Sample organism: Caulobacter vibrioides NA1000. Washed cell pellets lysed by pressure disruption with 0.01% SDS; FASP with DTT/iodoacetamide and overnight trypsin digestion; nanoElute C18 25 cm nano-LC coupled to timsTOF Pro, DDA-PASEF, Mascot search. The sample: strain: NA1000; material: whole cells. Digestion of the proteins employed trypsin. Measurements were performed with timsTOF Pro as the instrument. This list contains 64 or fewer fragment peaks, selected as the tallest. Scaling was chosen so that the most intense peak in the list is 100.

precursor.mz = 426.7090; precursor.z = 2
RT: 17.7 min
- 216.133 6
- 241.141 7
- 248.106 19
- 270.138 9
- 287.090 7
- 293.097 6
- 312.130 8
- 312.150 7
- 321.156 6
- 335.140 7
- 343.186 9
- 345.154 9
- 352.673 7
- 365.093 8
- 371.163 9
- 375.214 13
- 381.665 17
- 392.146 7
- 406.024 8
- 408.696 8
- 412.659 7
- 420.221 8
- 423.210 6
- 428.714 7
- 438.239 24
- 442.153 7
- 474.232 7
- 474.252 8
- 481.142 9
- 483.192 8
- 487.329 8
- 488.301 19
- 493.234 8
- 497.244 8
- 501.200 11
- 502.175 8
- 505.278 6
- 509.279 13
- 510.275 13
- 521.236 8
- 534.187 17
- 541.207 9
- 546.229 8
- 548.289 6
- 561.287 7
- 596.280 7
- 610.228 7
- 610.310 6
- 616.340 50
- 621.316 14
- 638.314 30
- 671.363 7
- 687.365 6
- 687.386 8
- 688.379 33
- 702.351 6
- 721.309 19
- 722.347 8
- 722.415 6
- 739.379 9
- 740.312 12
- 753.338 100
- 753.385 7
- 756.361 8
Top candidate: VDEAFGSK
Confidence in the match: near certain
Mods: none; Formula: C37H57N9O14; Precursor error: +1.1 ppm; Intensity explained: 24%; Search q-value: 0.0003; Taxon: Caulobacter vibrioides; Residues whose order the peaks leave open: F5-K8
Labelled peaks: y7 753.338; y6 638.314; y4 438.239; y5 509.279; y4-H2O 420.221; y2-H2O 216.133